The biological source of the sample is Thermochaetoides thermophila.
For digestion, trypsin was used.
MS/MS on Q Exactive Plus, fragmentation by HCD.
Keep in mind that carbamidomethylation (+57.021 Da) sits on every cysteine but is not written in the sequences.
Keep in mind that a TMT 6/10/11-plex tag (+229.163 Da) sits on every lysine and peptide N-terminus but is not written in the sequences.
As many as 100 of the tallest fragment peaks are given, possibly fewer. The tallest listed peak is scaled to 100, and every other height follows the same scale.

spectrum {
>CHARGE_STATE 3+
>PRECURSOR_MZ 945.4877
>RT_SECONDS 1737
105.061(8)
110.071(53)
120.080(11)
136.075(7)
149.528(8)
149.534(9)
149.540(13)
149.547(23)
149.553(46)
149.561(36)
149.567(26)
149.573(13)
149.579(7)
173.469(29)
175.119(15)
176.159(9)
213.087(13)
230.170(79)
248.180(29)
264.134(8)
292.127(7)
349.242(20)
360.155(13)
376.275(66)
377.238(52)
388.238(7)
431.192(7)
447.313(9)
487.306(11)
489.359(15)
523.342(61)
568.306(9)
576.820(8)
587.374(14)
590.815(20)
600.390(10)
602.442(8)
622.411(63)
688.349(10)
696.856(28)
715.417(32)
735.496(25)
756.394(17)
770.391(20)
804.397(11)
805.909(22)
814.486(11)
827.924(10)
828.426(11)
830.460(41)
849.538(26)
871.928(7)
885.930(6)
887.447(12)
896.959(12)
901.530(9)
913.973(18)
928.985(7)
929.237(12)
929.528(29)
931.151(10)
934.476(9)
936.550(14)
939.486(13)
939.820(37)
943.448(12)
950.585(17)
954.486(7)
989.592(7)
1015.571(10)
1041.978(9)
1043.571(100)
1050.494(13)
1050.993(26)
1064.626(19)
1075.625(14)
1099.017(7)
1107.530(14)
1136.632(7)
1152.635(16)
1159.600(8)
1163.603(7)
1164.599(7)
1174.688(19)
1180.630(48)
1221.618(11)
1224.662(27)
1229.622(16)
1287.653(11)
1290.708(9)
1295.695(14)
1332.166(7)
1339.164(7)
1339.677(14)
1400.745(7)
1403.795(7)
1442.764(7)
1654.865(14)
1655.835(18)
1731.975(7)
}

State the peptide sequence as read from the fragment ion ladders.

For the precursor at m/z 945.4877 in charge state 3+, the neutral mass is 2833.441 Da.

y ions, from the C-terminus, starting at water plus a proton (19.018):
y1 376.275: +357.257 = K(+229.16)
y2 523.342: +147.067 = F
y3 622.411: +99.069 = V
y4 735.496: +113.085 = L/I
y5 849.538: +114.042 = N
y6 950.585: +101.047 = T
y7 1064.626: +114.041 = N
y8 1224.662: +160.036 = C(+57.02)
y9 1295.695: +71.033 = A
y10 1442.764: +147.069 = F
Last y ion to MH+: 1391.68 = an unassigned stretch

b fragments, read from the N-terminus, starting with one proton (1.007):
b1 377.238: +376.231 = F with the terminal +229.16
b3 587.374: +210.136 = tentatively L/I + P, order unknown
b5 830.460: +243.086 = tentatively D + Q, or E + N, or G + W, order unknown
b6 929.528: +99.068 = V
b7 1043.571: +114.043 = N
b8 1180.630: +137.059 = H

Joining the ladders at b 1180.630 and y 1442.764: 212.06 = tentatively D + P, order unknown

The steps fix F(210.136 Da)(243.086 Da)VNH(212.06 Da)FACNTNLVFK, where a mass stands for residues that they leave open. Leu and Ile weigh the same, so both are written L.

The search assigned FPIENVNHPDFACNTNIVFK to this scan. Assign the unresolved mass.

- PI: calculated 210.137, observed 210.136
- EN: calculated 243.086, observed 243.086
- PD: calculated 212.080, observed 212.06
Its calculated mass is 2833.463 Da, and the precursor gives 2833.441.

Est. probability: 0.90
Annotated peaks: immonium H (110.071), immonium F (120.080), PD internal (213.087), tag ion (230.170), a(1) (349.242), PDF internal (360.155), y(1) (376.275), b(1) (377.238), PDFA internal (431.192), y(2) (523.342), b(3) (587.374), b(8)^2 (590.815), y(3) (622.411), b(10)-NH3^2 (688.349), b(10)^2 (696.856), y(4) (735.496), b(11)^2 (770.391), b(12)^2 (805.909), y(12)^2 (827.924), y(12)^2 iso1 (828.426), b(5) (830.460), y(5) (849.538), b(13)^2 (885.930), y(13)-H2O^2 (887.447), a(6) (901.530), b(6) (929.528), precursor-H2O^3 (939.486), precursor-NH3^3 (939.820), y(6) (950.585), a(7) (1015.571), b(16)-NH3^2 (1041.978), b(7) (1043.571), b(16)^2 (1050.494), b(16)^2 iso1 (1050.993), y(7) (1064.626), a(8) (1152.635), b(8)-NH3 (1163.603), b(8)-NH3 iso1 (1164.599), b(8) (1180.630), y(8) (1224.662), y(19)^2 (1229.622), y(9) (1295.695), y(10) (1442.764)